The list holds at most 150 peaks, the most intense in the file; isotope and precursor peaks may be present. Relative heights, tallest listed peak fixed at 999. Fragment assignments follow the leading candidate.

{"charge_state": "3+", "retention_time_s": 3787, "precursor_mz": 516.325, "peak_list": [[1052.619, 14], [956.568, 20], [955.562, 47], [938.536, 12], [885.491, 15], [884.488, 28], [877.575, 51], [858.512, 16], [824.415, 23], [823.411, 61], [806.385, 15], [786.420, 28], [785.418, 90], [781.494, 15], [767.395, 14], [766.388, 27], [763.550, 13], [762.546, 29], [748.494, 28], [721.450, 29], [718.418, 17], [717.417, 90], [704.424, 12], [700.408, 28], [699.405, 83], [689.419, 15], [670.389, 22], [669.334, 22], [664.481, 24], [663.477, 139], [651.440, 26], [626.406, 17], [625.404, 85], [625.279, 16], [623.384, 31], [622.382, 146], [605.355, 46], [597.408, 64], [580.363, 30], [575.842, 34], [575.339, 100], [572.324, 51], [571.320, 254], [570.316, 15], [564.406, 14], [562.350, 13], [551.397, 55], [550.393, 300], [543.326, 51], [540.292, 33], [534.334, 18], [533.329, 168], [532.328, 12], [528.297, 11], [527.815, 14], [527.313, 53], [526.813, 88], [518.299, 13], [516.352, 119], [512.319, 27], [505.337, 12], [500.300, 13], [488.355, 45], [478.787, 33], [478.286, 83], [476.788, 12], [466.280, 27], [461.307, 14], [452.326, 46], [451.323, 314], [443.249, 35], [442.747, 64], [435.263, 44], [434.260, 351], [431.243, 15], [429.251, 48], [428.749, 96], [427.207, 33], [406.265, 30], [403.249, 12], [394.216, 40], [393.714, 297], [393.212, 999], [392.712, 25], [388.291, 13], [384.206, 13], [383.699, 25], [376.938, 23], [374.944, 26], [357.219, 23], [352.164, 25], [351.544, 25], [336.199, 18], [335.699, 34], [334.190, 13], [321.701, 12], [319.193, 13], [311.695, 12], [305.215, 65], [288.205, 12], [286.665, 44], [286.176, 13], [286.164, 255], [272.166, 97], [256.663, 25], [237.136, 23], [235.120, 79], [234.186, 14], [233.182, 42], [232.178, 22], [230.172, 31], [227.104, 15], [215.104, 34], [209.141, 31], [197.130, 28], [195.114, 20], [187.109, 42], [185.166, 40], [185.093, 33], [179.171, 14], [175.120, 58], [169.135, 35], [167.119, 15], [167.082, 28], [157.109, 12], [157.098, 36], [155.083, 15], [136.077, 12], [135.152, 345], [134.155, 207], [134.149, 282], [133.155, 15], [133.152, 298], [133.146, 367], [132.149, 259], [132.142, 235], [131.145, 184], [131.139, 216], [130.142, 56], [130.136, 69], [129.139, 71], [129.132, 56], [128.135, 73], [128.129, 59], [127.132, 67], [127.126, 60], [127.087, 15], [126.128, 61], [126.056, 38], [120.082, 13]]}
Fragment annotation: 451.323 y1, 550.393 y2, 663.477 y3, 762.546 y4, 877.575 y5, 434.260 b1, 571.320 b2, 286.164 b2++, 670.389 b3, 335.699 b3++, 785.418 b4, 393.212 b4++, 884.488 b5, 442.747 b5++, 384.206 b4-H2O++, 406.265 a1, 543.326 a2, 187.109 int(VD-CO), 209.141 int(HV-CO), 215.104 int(VD), 237.136 int(HV), 352.164 int(HVD), 305.215 cleaved tag, 126.128 reporter ion, 127.126 reporter ion, 127.132 reporter ion, 128.129 reporter ion, 128.135 reporter ion, 129.132 reporter ion, 129.139 reporter ion, 130.136 reporter ion, 130.142 reporter ion, 131.139 reporter ion, 131.145 reporter ion, 132.142 reporter ion, 132.149 reporter ion, 133.146 reporter ion, 133.152 reporter ion, 133.155 reporter ion, 134.149 reporter ion, 134.155 reporter ion, 135.152 reporter ion, 286.665 b2++ isotope, 336.199 b3++ isotope, 393.714 b4++ isotope, 394.216 b4++ 2nd isotope, 435.263 b1 isotope, 443.249 b5++ isotope, 452.326 y1 isotope, 551.397 y2 isotope, 572.324 b2 isotope, 664.481 y3 isotope, 763.550 y4 isotope, 786.420 b4 isotope, 885.491 b5 isotope
Best hit: [TMTpro]-EHVDVIVK[TMTpro] (confidence 99%)
Elemental formula: C58[13C]14H121N13[15N]4O19; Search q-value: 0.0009; Taxon: Mus musculus; Precursor neutral mass: 1545.953 Da

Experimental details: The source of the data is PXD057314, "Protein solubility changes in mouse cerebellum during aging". Species of origin: Mus musculus. Conditions of this sample: run type: fraction series; material: cerebellum; fraction: 64. The peptides come from proteins digested with trypsin. The instrument in this experiment was Orbitrap Exploris 480; ions were fragmented by HCD.